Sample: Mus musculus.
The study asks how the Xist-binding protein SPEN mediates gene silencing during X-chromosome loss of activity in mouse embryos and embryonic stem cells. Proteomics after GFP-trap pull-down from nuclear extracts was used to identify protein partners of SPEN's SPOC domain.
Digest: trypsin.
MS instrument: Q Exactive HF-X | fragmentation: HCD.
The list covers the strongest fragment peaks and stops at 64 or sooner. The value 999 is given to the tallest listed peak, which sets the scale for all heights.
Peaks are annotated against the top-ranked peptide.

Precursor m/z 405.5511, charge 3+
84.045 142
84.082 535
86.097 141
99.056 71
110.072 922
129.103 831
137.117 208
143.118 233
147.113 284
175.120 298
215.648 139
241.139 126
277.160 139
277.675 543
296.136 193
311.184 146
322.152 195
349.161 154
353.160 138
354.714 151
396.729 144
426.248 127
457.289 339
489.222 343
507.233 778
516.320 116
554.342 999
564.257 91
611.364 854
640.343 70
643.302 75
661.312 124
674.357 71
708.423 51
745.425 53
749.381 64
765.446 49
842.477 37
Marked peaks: 147.113 is y1 +K, 457.289 is y4 +GRP, 554.342 is y5 +P, 277.675 is y5++, 611.364 is y6 +G, 708.423 is y7 +P, 354.714 is y7++, 765.446 is y8 +G, 296.136 is b3 +TGH, 353.160 is b4 +G, 507.233 is b6 +PG, 661.312 is b8 +PG, 129.103 is y1-H2O, 489.222 is b6-H2O, 643.302 is b8-H2O, 322.152 is b8-H2O++, 311.184 is PGR internal, 349.161 is GHGP internal, 84.082 is immonium K-NH3, 110.072 is immonium H
Putative peptide: TGHGPGPGPGRPK
Certainty: secure
Mods: none
Monoisotopic mass: 1213.6316 Da
Intensity explained: 77%
From protein: Transcriptional adapter 3 (Tada3, Q8R0L9)
Protein positions: 110-122
Precursor neutral mass: 1213.631 Da
Order not shown by the fragments: T1-H3, G10-P12